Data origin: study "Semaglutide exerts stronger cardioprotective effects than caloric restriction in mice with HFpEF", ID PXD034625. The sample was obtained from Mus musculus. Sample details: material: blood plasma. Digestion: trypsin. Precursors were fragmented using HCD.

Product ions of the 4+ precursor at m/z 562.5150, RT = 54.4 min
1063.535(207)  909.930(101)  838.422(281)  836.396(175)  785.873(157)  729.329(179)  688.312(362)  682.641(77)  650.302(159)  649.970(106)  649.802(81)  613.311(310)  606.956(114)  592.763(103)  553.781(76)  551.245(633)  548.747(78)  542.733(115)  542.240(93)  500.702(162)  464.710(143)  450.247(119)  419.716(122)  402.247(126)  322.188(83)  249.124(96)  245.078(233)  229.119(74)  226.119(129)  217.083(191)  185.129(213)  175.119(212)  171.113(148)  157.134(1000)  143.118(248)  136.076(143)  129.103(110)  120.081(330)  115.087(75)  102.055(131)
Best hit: ALDEFTIIQDPQPQYQFR plus a calcium ion in place of two protons (+37.947 Da), site not determined
Posterior probability: 0.90
Precursor neutral mass: 2246.031 Da
Identified fragments: 157.13 is a2; 120.08 is imm(F); 613.31 is y4; 838.42 is y6; 245.08 is int DE; 185.13 is b2; 175.12 is y1; 1063.54 is y8; 217.08 is int DE-CO; 729.33 is y11^2; 836.40 is y13^2; 785.87 is y12^2; 136.08 is imm(Y); 102.06 is imm(E); 226.12 is int PQ; 419.72 is y6^2; 450.25 is y3; 909.93 is y14^2; 249.12 is int FT; 322.19 is y2; 229.12 is int LD